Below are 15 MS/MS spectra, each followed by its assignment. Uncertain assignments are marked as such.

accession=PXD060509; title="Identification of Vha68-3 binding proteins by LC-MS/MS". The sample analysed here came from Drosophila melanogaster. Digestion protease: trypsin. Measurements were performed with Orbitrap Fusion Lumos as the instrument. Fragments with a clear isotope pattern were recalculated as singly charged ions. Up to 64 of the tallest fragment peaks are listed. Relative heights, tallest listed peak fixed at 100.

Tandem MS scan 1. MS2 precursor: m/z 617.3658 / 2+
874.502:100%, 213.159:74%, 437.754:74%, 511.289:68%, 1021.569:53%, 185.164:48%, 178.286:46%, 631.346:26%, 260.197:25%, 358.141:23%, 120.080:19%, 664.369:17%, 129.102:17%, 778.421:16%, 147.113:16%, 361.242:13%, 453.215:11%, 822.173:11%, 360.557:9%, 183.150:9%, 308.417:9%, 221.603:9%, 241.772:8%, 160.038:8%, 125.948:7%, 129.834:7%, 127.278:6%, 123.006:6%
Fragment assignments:
| m/z | ion |
|---|---|
| 147.113 | y(1) |
| 664.369 | y(5) |
| 874.502 | y(7) |
| 437.754 | y(7)++ |
| 1021.569 | y(8) |
| 511.289 | y(8)++ |
| 213.159 | b(2) |
| 129.102 | y(1)-H2O |
| 185.164 | a(2) |
| 631.346 | internal-PIKEY |
| 120.080 | immonium F |
Candidate sequences:
  VLFPIKEYPK: 0.90
Modifications: none
Elemental formula: C62H96N12O14
Explained intensity: 70%
Backbone bonds with an ion: 4 of 9

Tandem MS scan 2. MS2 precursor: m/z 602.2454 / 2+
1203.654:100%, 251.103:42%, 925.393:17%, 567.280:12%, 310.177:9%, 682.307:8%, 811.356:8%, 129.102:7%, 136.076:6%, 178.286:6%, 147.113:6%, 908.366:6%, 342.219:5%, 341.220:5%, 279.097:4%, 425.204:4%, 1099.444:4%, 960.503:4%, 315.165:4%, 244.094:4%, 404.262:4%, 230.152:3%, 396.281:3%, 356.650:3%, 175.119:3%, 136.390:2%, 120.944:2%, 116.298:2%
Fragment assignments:
| m/z | ion |
|---|---|
| 147.113 | y(1) |
| 310.177 | y(2) |
| 425.204 | y(3) |
| 567.280 | y(5) |
| 682.307 | y(6) |
| 811.356 | y(7) |
| 925.393 | y(8) |
| 279.097 | b(2) |
| 129.102 | y(1)-H2O |
| 908.366 | y(8)-NH3 |
| 251.103 | a(2) |
| 244.094 | internal-NE |
| 136.076 | immonium Y |
Candidate sequences:
  DYNEDAADYK: 0.99
Modifications: none
Elemental formula: C51H70N12O22
Explained intensity: 47%
Backbone bonds with an ion: 7 of 9

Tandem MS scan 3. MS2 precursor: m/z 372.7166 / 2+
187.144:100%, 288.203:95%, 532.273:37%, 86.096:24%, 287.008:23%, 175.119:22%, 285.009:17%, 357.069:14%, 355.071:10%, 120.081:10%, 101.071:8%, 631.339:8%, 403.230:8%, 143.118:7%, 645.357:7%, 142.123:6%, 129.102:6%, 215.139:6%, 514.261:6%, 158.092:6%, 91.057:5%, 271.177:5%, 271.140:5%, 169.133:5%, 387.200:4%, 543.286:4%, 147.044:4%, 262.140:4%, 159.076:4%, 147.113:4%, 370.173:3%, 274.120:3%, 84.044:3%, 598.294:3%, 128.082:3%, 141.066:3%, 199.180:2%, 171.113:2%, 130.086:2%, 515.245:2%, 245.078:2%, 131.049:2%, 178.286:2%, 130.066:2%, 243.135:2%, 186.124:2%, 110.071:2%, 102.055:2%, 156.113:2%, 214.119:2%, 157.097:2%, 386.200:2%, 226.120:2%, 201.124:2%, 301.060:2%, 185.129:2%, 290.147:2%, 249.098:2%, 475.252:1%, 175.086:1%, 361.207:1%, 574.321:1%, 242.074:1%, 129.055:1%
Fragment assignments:
| m/z | ion |
|---|---|
| 147.113 | y(1) |
| 262.140 | y(2) |
| 361.207 | y(3) |
| 475.252 | y(4) |
| 574.321 | y(5) |
| 631.339 | y(6) |
| 171.113 | b(2) |
| 129.102 | y(1)-H2O |
| 130.086 | y(1)-NH3 |
| 143.118 | a(2) |
| 86.096 | immonium L/I |
Candidate sequences:
  LGVNVDK: 0.90
Modifications: none
Elemental formula: C32H57N9O11
Explained intensity: 12%
Backbone bonds with an ion: 6 of 6

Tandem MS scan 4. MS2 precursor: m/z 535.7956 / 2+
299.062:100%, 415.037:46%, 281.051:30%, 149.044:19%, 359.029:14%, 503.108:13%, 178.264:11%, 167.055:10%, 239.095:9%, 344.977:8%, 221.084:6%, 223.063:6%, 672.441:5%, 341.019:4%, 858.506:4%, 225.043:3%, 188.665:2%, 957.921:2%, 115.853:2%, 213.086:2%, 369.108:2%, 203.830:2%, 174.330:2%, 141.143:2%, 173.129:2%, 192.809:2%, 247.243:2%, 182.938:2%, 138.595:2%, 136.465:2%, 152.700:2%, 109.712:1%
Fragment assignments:
| m/z | ion |
|---|---|
| 672.441 | y(6) |
| 858.506 | y(8) |
| 213.086 | b(2) |
Candidate sequences:
  DPGEGLLTLR: 0.60

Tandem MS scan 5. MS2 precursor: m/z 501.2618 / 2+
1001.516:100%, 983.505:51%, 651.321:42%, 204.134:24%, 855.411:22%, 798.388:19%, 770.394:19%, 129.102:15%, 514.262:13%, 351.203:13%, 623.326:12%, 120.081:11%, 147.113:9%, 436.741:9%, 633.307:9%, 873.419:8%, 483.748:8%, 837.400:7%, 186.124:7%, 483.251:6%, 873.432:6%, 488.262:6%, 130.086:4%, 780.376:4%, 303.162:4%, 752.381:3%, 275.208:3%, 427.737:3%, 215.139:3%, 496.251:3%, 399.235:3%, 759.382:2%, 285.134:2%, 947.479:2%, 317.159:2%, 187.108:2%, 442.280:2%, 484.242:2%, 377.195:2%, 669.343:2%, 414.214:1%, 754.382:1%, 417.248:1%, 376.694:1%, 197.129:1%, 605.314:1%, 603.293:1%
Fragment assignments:
| m/z | ion |
|---|---|
| 147.113 | y(1) |
| 204.134 | y(2) |
| 351.203 | y(3) |
| 488.262 | y(4) |
| 603.293 | y(5) |
| 436.741 | y(7)++ |
| 399.235 | b(3) |
| 514.262 | b(4) |
| 651.321 | b(5) |
| 798.388 | b(6) |
| 855.411 | b(7) |
| 129.102 | y(1)-H2O |
| 130.086 | y(1)-NH3 |
| 186.124 | y(2)-H2O |
| 187.108 | y(2)-NH3 |
| 427.737 | y(7)-H2O++ |
| 496.251 | b(4)-H2O |
| 633.307 | b(5)-H2O |
| 317.159 | b(5)-H2O++ |
| 780.376 | b(6)-H2O |
| 837.400 | b(7)-H2O |
| 215.139 | a(2) |
| 623.326 | a(5) |
| 770.394 | a(6) |
| 1001.516 | precursor |
| 285.134 | internal-HF |
| 120.081 | immonium F |
Candidate sequences:
  ELRDHFGK: 0.99
Modifications: none
Elemental formula: C44H68N14O13
Explained intensity: 77%
Backbone bonds with an ion: 6 of 7

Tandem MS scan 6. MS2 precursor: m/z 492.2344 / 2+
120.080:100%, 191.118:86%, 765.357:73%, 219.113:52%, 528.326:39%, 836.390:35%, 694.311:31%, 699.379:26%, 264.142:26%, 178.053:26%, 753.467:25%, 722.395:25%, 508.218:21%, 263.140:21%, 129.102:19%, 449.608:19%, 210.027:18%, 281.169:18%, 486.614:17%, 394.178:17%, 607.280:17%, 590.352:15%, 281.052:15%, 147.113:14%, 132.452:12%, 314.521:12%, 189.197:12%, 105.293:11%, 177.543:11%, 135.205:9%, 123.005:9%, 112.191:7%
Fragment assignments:
| m/z | ion |
|---|---|
| 147.113 | y(1) |
| 394.178 | y(3) |
| 508.218 | y(4) |
| 607.280 | y(5) |
| 694.311 | y(6) |
| 765.357 | y(7) |
| 836.390 | y(8) |
| 219.113 | b(2) |
| 129.102 | y(1)-H2O |
| 191.118 | a(2) |
| 120.080 | immonium F |
Candidate sequences:
  FAASVNSC[+57.0215]K: 0.99
Modifications: carbamidomethylation on C8
Elemental formula: C41H66N12O14S
Explained intensity: 56%
Backbone bonds with an ion: 7 of 8

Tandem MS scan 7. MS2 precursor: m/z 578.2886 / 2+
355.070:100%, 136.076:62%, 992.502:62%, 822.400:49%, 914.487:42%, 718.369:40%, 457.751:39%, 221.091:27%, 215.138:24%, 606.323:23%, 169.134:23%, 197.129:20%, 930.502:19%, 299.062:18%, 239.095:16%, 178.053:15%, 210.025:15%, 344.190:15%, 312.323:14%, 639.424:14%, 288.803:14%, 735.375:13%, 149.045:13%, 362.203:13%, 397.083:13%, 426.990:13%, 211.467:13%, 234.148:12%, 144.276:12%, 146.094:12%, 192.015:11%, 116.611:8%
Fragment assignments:
| m/z | ion |
|---|---|
| 234.148 | y(2) |
| 362.203 | y(3) |
| 606.323 | y(5) |
| 735.375 | y(6) |
| 822.400 | y(7) |
| 992.502 | y(9) |
| 221.091 | b(2) |
| 344.190 | y(3)-H2O |
| 136.076 | immonium Y |
Candidate sequences:
  YGLSEMIQSK: 0.99
Modifications: none
Elemental formula: C50H82N12O17S
Explained intensity: 35%
Backbone bonds with an ion: 7 of 9

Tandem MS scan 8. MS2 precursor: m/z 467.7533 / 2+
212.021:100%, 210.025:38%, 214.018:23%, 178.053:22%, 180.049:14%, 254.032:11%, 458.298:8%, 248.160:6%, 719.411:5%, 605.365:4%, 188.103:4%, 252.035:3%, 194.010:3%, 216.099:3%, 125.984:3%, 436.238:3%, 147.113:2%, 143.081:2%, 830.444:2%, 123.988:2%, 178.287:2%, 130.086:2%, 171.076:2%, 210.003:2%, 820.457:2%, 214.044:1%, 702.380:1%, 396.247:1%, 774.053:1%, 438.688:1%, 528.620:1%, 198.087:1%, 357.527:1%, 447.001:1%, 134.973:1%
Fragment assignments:
| m/z | ion |
|---|---|
| 147.113 | y(1) |
| 248.160 | y(2) |
| 458.298 | y(4) |
| 605.365 | y(5) |
| 719.411 | y(6) |
| 820.457 | y(7) |
| 216.099 | b(2) |
| 130.086 | y(1)-NH3 |
| 702.380 | y(6)-NH3 |
| 198.087 | b(2)-H2O |
| 188.103 | a(2) |
Candidate sequences:
  NTNFPITK: 0.90
Modifications: none
Elemental formula: C42H67N11O13
Explained intensity: 14%
Backbone bonds with an ion: 6 of 7

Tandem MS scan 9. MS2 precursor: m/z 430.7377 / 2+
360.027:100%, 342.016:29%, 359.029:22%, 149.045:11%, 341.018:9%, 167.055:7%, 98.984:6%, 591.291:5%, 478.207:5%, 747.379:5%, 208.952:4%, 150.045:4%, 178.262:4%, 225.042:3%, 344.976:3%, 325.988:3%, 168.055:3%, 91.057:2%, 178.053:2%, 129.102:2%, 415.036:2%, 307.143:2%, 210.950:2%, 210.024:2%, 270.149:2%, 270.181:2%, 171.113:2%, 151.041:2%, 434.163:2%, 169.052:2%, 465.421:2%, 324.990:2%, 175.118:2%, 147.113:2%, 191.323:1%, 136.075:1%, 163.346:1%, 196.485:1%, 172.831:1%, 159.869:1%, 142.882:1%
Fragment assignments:
| m/z | ion |
|---|---|
| 147.113 | y(1) |
| 307.143 | y(2) |
| 478.207 | y(4) |
| 591.291 | y(5) |
| 747.379 | y(7) |
| 171.113 | b(2) |
| 270.181 | b(3) |
| 129.102 | y(1)-H2O |
Candidate sequences:
  LGVLGNC[+57.0215]K: 0.90
Modifications: carbamidomethylation on C7
Elemental formula: C36H65N11O11S
Explained intensity: 9%
Backbone bonds with an ion: 6 of 7

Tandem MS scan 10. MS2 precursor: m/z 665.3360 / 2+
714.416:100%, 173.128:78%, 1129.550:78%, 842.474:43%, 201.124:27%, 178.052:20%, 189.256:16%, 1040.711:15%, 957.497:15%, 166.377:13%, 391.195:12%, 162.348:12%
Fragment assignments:
| m/z | ion |
|---|---|
| 391.195 | y(3) |
| 714.416 | y(6) |
| 842.474 | y(8) |
| 957.497 | y(9) |
| 1129.550 | y(11) |
| 201.124 | b(2) |
| 173.128 | a(2) |
Candidate sequences:
  SLGDDGAPLLESR: 0.90
Modifications: none
Elemental formula: C55H92N16O22
Explained intensity: 82%
Backbone bonds with an ion: 5 of 12

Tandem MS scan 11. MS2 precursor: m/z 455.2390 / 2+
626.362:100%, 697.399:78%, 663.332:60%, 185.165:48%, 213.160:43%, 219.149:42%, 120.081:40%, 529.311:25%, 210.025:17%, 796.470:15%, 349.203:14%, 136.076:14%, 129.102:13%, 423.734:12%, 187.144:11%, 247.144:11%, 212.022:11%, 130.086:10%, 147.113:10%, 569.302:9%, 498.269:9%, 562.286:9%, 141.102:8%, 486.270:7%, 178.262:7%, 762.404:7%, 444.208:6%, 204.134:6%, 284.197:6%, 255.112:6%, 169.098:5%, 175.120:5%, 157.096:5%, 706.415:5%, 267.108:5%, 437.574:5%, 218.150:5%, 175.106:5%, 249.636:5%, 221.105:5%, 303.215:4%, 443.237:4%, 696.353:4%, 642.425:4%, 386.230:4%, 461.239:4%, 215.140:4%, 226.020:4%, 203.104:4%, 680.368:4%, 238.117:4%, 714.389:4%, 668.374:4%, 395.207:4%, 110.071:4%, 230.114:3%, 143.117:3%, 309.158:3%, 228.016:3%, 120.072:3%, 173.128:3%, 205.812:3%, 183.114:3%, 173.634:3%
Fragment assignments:
| m/z | ion |
|---|---|
| 147.113 | y(1) |
| 204.134 | y(2) |
| 461.239 | y(4) |
| 562.286 | y(5) |
| 663.332 | y(6) |
| 762.404 | y(7) |
| 247.144 | b(2) |
| 129.102 | y(1)-H2O |
| 130.086 | y(1)-NH3 |
| 444.208 | y(4)-NH3 |
| 219.149 | a(2) |
| 120.081 | immonium F |
Candidate sequences:
  FVTTQEGK: 0.99
Modifications: none
Elemental formula: C40H64N10O14
Explained intensity: 28%
Backbone bonds with an ion: 6 of 7

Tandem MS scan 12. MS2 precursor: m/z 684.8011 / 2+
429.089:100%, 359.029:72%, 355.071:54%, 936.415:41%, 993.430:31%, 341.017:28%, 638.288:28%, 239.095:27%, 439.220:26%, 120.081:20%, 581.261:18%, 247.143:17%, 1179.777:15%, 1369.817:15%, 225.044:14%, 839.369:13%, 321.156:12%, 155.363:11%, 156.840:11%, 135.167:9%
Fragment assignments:
| m/z | ion |
|---|---|
| 581.261 | y(4) |
| 638.288 | y(5) |
| 839.369 | y(7) |
| 936.415 | y(8) |
| 993.430 | y(9) |
| 120.081 | immonium F |
Candidate sequences:
  FNNGPSNGYENR: 0.90
Modifications: none
Elemental formula: C57H81N19O21
Explained intensity: 27%
Backbone bonds with an ion: 5 of 11

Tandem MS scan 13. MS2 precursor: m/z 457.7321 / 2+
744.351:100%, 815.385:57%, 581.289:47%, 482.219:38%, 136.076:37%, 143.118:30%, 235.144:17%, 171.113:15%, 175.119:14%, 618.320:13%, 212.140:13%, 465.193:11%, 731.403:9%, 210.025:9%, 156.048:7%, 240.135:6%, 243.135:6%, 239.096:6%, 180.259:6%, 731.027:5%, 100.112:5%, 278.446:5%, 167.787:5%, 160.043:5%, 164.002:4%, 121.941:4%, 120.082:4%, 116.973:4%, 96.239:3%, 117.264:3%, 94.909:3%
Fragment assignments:
| m/z | ion |
|---|---|
| 175.119 | y(1) |
| 482.219 | y(3) |
| 581.289 | y(4) |
| 744.351 | y(5) |
| 815.385 | y(6) |
| 171.113 | b(2) |
| 465.193 | y(3)-NH3 |
| 143.118 | a(2) |
| 120.082 | immonium F |
| 136.076 | immonium Y |
Candidate sequences:
  VAYVC[+57.0215]FR: 0.98
Modifications: carbamidomethylation on C5
Elemental formula: C42H63N11O10S
Explained intensity: 72%
Backbone bonds with an ion: 5 of 6

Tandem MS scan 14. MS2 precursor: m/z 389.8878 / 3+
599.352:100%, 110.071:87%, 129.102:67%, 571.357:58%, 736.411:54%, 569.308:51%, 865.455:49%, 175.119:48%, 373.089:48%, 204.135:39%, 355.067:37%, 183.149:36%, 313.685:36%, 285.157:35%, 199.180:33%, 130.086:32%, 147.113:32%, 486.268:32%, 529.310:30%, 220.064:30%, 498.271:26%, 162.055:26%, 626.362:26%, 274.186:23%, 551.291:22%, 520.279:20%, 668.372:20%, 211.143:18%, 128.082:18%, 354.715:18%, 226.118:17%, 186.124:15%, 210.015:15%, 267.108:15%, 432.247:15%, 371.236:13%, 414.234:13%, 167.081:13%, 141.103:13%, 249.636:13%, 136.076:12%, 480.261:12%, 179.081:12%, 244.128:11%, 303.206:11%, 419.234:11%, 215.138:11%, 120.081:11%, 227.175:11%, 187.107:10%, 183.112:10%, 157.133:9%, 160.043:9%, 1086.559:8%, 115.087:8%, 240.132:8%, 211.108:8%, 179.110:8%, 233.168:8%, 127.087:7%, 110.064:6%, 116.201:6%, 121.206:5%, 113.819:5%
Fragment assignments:
| m/z | ion |
|---|---|
| 147.113 | y(1) |
| 204.135 | y(2) |
| 303.206 | y(3) |
| 432.247 | y(4) |
| 569.308 | y(5) |
| 285.157 | y(5)++ |
| 486.268 | b(4) |
| 599.352 | b(5) |
| 736.411 | b(6) |
| 865.455 | b(7) |
| 129.102 | y(1)-H2O |
| 130.086 | y(1)-NH3 |
| 186.124 | y(2)-H2O |
| 187.107 | y(2)-NH3 |
| 414.234 | y(4)-H2O |
| 551.291 | y(5)-H2O |
| 127.087 | b(2)-NH3++ |
| 571.357 | a(5) |
| 110.071 | immonium H |
Candidate sequences:
  RLESLHEVGK: 0.99
Modifications: none
Elemental formula: C50H86N16O16
Explained intensity: 48%
Backbone bonds with an ion: 6 of 9

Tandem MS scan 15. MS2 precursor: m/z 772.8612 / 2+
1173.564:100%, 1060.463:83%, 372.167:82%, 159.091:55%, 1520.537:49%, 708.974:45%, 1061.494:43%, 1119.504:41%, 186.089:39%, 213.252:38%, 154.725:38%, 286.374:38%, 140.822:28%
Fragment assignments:
| m/z | ion |
|---|---|
| 1060.463 | y(9) |
| 1173.564 | y(10) |
| 186.089 | b(2) |
| 372.167 | b(3) |
| 159.091 | immonium W |
Candidate sequences:
  NAWLNGAWAQEER: 0.90
Modifications: none
Elemental formula: C68H97N21O21
Explained intensity: 53%
Backbone bonds with an ion: 3 of 12